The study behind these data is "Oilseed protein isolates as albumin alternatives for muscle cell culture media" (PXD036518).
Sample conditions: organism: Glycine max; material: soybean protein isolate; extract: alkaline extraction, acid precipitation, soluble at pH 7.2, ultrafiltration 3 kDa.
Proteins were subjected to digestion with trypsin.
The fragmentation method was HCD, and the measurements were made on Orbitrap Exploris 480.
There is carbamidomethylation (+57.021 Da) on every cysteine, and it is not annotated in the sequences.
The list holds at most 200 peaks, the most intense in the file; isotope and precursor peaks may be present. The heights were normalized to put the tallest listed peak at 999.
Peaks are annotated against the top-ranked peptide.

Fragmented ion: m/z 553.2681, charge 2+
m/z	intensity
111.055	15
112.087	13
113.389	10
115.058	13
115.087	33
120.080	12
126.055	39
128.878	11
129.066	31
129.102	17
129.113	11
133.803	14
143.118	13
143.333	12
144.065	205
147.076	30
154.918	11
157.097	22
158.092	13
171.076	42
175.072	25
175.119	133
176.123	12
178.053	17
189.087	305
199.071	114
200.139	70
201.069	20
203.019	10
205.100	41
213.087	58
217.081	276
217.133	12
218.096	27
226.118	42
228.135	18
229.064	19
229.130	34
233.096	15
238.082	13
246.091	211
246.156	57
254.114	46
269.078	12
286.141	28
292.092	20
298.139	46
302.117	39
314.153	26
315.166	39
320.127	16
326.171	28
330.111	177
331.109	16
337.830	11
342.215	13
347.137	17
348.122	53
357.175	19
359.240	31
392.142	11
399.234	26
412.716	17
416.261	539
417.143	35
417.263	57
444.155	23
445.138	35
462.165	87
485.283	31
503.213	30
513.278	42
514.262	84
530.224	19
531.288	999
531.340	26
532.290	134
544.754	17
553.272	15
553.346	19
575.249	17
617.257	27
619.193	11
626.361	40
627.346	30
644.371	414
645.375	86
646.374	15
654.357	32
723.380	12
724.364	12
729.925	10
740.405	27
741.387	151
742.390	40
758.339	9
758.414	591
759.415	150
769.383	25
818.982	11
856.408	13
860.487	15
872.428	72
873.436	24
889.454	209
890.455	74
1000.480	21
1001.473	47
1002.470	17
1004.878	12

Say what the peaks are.
175.119,y1 +R
246.156,y2 +A
359.240,y3 +L
416.261,y4 +G
531.288,y5 +N(deam)
644.371,y6 +I
758.414,y7 +N
889.454,y8 +M
217.081,b2 +DT
348.122,b3 +M
462.165,b4 +N
575.249,b5 +I
158.092,y1-NH3
229.130,y2-NH3
342.215,y3-NH3
399.234,y4-NH3
514.262,y5-NH3
627.346,y6-NH3
741.387,y7-NH3
872.428,y8-NH3
199.071,b2-H2O
330.111,b3-H2O
444.155,b4-H2O
445.138,b4-NH3
189.087,a2
320.127,a3
544.754,precursor-NH3²⁺
553.272,precursor²⁺
200.139,int(NI-CO)
205.100,int(TM-CO)
218.096,int(MN-CO)
228.135,int(NI)
233.096,int(TM)
246.091,int(MN)
286.141,int(IN(deam)G)
347.137,int(TMN)
357.175,int(N(deam)GLA)
112.087,immonium R-NH3
129.113,immonium R
176.123,y1 isotope
417.263,y4 isotope
532.290,y5 isotope
645.375,y6 isotope
646.374,y6 2nd isotope
742.390,y7-NH3 isotope
759.415,y7 isotope
873.436,y8-NH3 isotope
890.455,y8 isotope

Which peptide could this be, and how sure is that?
DTMNIN(deam)GLAR
Assignment confidence: 99%

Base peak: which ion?
That peak, m/z 531.288, is y5: the last 5 residues (NGLAR), charge 1+.